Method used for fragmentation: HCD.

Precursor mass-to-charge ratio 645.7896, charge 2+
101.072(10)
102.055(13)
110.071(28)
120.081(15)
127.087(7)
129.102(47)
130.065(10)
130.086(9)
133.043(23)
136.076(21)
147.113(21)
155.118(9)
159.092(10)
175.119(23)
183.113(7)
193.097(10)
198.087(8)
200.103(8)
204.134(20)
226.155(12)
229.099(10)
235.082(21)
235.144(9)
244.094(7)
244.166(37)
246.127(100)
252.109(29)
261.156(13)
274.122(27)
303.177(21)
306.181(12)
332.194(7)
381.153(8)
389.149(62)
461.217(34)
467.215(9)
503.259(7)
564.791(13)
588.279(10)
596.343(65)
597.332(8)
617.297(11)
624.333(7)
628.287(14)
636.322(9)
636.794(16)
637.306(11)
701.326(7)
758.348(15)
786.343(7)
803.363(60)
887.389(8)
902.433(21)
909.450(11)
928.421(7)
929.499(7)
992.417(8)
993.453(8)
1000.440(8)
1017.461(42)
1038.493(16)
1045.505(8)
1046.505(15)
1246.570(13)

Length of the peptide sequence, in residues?
The peptide is 12 residues long.

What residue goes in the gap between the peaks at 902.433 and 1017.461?
gap=115.028; residue=aspartate (D); residue mass=115.027

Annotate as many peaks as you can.
147.113	y1
204.134	y2
261.156	y3
503.259	y5
617.297	y6
803.363	y8
902.433	y9
1017.461	y10
274.122	b2
389.149	b3
129.102	y1-H2O
130.086	y1-NH3
786.343	y8-NH3
1000.440	y10-NH3
133.043	a1
246.127	a2
101.072	immonium Q
102.055	immonium E

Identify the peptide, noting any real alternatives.
C(cam)LDVGENNQGGK 99%